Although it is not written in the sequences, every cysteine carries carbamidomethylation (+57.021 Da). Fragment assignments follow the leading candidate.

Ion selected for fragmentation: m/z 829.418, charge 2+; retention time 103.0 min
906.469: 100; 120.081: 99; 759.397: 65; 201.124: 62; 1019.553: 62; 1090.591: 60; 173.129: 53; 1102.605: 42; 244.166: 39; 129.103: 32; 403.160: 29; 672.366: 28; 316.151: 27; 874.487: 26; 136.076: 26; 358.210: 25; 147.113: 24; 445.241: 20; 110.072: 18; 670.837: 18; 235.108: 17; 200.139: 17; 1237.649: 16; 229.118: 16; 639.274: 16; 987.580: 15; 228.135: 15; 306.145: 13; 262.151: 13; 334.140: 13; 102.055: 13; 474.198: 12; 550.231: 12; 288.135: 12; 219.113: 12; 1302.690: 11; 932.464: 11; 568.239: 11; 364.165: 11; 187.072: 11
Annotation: imm F at 120.081, y1-H2O at 129.103, y1 at 147.113, int(LS-CO) at 173.129, b2 at 187.072, int(LS) at 201.124, int(FA) at 219.113, int(GGL) at 228.135, int(FS) at 235.108, y2 at 244.166, a3 at 306.145, b3 at 334.140, y3 at 358.210, b4-H2O at 403.160, y4 at 445.241, b5-H2O at 550.231, b5 at 568.239, b6 at 639.274, y7 at 672.366, y8 at 759.397, y9 at 906.469, y10 at 1019.553, y11 at 1090.591, y12 at 1237.649
Proposed sequence: ADFSFALFSGGLSNPK
P(correct): 99%
Elemental formula: C77H112N18O23; Theoretical neutral mass: 1656.8148 Da; Explained intensity: 74%

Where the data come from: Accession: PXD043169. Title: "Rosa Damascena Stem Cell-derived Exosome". Material from Rosa x damascena was analysed. Proteolysis was carried out with trypsin. The spectra were recorded on Q Exactive.